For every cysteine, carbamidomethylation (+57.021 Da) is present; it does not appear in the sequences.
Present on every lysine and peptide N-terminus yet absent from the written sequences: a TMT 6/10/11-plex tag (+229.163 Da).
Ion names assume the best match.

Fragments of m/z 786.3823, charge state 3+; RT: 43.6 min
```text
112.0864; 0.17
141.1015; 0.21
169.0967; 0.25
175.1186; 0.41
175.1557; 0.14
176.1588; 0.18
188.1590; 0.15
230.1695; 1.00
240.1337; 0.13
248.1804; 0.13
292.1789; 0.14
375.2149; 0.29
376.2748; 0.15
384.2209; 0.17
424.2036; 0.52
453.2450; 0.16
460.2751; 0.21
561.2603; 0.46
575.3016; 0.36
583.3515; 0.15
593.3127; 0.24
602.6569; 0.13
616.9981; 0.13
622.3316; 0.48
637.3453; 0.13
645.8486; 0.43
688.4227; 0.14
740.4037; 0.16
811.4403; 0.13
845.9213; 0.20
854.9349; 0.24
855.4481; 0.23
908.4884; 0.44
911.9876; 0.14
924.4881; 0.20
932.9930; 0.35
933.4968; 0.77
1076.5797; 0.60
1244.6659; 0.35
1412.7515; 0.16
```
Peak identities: 175.1186 y1; 740.4037 y8; 811.4403 y9; 908.4884 y10; 1076.5797 y12; 1244.6659 y14; 1412.7515 y16; 453.2450 y4-NH3; 583.3515 b3-H3PO4; 292.1789 b3-H3PO4^2; 424.2036 b5-H3PO4^2; 240.1337 internal-APA; 112.0864 immonium R-NH3; 230.1695 whole tag
Potential peptides: {"QRS[+79.9663]PS[+79.9663]PAPAPAPAAAAGPPTR": "90%"}
PTMs: phosphorylation on S3 and phosphorylation on S5; Theoretical neutral mass: 2356.1293 Da; Precursor mass error: -1.8 ppm; Share of listed intensity explained: 41%; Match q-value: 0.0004; Source protein: Splicing factor, arginine/serine-rich 19 (SCAF1, Q9H7N4); Position in protein: 496-516; Residues whose order the peaks leave open: Q1-S5, P6-A7, P8-A9, P10-A11, A14-T20

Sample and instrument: The sample comes from Homo sapiens. Phosphoproteomics of three human biliary tract cancer cell lines treated briefly with the LAT1 inhibitor JPH203 versus untreated controls. Cells were treated for 15 or 30 minutes to find immediate phosphorylation signaling changes. Recorded for this sample: material: biliary tract cancer cells; strain: KKU-055; time: 30 min; extract: Fe(III)-IMAC phosphopeptide enrichment. Enzyme used for proteolysis: trypsin. Tandem mass spectra were obtained on Q Exactive.